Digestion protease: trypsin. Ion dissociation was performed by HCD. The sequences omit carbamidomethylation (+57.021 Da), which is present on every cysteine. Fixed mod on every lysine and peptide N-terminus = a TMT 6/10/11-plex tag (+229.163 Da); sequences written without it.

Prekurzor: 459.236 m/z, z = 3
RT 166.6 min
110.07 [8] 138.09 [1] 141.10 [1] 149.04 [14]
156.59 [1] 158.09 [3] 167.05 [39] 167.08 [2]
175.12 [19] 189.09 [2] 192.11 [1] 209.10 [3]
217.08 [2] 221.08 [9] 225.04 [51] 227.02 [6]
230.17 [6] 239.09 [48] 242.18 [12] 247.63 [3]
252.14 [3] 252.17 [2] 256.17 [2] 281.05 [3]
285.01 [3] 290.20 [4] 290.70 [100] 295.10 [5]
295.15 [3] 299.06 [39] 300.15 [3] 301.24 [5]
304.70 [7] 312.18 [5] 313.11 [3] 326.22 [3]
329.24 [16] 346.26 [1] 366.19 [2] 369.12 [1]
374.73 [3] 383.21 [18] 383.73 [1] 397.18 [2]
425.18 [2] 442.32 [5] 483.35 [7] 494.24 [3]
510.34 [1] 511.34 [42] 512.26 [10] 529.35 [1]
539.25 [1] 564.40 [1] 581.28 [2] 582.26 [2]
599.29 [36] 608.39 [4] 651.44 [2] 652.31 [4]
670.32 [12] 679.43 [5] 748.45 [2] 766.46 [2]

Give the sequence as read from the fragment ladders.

The precursor, m/z 459.236 with charge state 3+, has neutral mass 1374.686 Da.

y ladder, read from the C-terminal end, beginning with water plus a proton (19.018):
y1 175.12: +156.10 = R
y2 312.18: +137.06 = H
y3 383.21: +71.03 = A
y4 512.26: +129.05 = E
y5 599.29: +87.03 = S
y6 670.32: +71.03 = A
Final y -> MH+: 705.37 = a gap, not read here

Stepping through the b ions from the N-terminus, beginning from a proton (1.007):
b1 329.24: +328.23 = V with the terminal +229.16
b2 442.32: +113.08 = L/I

Between the cleavages of b 442.32 and y 670.32, by the precursor mass: 264.06 = a gap, not read here

The steps fix VL<264.06>ASEAHR, where a mass stands for residues that they leave open. L is written for L/I.

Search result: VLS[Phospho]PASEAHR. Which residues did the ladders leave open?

S[Phospho]P accounts for the 264.06 gap (calc. 264.051).
Whole peptide: calculated 1374.686 Da, measured 1374.686.

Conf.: confident
Peak annotations: {"175.12": "y1", "312.18": "y2", "156.59": "y2^2", "383.21": "y3", "192.11": "y3^2", "512.26": "y4", "599.29": "y5", "300.15": "y5^2", "670.32": "y6", "329.24": "b1", "442.32": "b2", "158.09": "y1-NH3", "295.15": "y2-NH3", "366.19": "y3-NH3", "494.24": "y4-H2O", "247.63": "y4-H2O^2", "581.28": "y5-H2O", "582.26": "y5-NH3", "652.31": "y6-H2O", "511.34": "b3-H3PO4", "608.39": "b4-H3PO4", "679.43": "b5-H3PO4", "766.46": "b6-H3PO4", "301.24": "a1", "425.18": "int. SEAH", "110.07": "H immonium", "230.17": "cleaved tag"}